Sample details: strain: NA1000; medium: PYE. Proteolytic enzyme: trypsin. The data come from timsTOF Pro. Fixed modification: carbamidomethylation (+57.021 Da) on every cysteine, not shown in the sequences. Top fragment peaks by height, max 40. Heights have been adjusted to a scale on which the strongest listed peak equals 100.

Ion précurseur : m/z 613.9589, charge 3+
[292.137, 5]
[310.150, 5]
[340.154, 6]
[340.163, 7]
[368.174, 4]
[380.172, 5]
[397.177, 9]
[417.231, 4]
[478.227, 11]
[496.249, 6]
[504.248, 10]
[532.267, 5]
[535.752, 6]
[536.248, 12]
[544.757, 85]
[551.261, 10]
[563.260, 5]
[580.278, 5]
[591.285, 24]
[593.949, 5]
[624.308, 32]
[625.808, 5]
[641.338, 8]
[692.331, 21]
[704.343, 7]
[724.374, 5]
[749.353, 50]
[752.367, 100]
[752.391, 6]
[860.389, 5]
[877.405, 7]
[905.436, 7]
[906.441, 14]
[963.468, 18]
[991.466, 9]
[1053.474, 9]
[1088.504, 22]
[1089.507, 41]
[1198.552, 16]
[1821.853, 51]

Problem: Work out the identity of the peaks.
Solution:
752.37	b7
544.76	y12^2+
749.35	y8
624.31	b6
591.29	y6
1088.50	y12
692.33	y7
963.47	b10
1198.55	y13-18
906.44	b9
536.25	y12-17^2+
504.25	y5
397.18	b4
340.16	QPGG internal
877.41	y9
535.75	y12-18^2+
496.25	b5
860.39	y9-17
724.37	a7
292.14	b3-18
310.15	b3
368.17	b7-17^2+

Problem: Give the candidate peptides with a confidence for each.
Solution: ATHSVQQPGGQGTSSGGQR
Match probability: 99%

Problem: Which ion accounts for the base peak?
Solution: m/z: 752.367 | Ion: b7 | Description: the first 7 residues (ATHSVQQ), charge 1+

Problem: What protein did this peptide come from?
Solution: 2-dehydro-3-deoxyphosphooctonate aldolase (kdsA, B8H5A9), residues 210 to 228.

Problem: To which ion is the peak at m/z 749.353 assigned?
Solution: m/z 749.353, ion y8, the last 8 residues (GTSSGGQR), charge 1+.